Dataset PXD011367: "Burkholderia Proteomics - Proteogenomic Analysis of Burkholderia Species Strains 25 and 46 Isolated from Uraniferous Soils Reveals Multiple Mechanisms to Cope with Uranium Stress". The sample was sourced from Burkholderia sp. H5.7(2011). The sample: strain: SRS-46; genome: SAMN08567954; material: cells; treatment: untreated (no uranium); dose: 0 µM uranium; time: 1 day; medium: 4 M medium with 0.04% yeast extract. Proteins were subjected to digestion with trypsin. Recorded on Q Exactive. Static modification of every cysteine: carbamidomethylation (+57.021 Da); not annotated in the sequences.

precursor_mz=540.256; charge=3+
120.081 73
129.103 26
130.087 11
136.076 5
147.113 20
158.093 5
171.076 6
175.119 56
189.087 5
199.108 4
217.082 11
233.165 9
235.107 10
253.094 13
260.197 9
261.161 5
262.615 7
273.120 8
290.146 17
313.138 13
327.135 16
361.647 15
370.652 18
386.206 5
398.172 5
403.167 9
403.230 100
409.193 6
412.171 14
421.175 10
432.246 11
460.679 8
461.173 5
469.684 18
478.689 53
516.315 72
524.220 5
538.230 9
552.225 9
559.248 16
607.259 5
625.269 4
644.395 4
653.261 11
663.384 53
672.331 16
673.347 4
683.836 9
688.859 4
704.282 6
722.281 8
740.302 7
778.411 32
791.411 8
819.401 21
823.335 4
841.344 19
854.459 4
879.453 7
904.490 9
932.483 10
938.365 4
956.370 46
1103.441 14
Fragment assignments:
175.119  y1 +R
290.146  y2 +D
403.230  y3 +I
516.315  y4 +I
663.384  y5 +F
778.411  y6 +D
879.453  y7 +T
683.836  y11++
253.094  b2 +DH
409.193  b3 +R
524.220  b4 +N(deam)
262.615  b4++
653.261  b5 +E
327.135  b5++
740.302  b6 +S
370.652  b6++
841.344  b7 +T
421.175  b7++
956.370  b8 +D
478.689  b8++
1103.441  b9 +F
552.225  b9++
158.093  y1-NH3
273.120  y2-NH3
386.206  y3-NH3
722.281  b6-H2O
361.647  b6-H2O++
823.335  b7-H2O
412.171  b7-H2O++
938.365  b8-H2O
469.684  b8-H2O++
625.269  a5
171.076  int ST-H2O
189.087  int ST
217.082  int ES
233.165  int FI-CO
261.161  int FI
120.081  imm(F)
Best match: DHRN(deam)ESTDFIIDR [secure, 99%]
Mods: deamidation on N4 | Explained intensity: 75% | Bonds covered: 11 of 12 | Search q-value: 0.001 | Observed mass: 1617.746 Da | Residues whose order the peaks leave open: D1-H2